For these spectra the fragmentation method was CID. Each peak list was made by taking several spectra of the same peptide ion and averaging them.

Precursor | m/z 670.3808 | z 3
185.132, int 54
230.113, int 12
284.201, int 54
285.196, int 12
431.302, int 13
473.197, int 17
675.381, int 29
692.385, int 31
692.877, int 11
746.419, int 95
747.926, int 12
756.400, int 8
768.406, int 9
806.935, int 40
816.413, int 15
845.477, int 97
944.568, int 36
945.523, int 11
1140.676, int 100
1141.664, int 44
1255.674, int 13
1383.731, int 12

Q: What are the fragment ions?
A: y4+ 431.302 | y6+ 675.381 | y7+ 746.419 | y8+ 845.477 | y9+ 944.568 | y11+ 1140.676 | y12+ 1255.674 | y14+ 1383.731 | y14++ 692.385 | y15++ 756.400 | y16++ 806.935 | b2+ 185.132 | b3+ 284.201 | y15-NH3++ 747.926 | int. TQ 230.113 | int. GKV 285.196 | y14++ isotope 692.877 | y11+ isotope 1141.664

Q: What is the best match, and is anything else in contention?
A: IAVITQGADPVVVAEDGKVK
Probability correct: 99%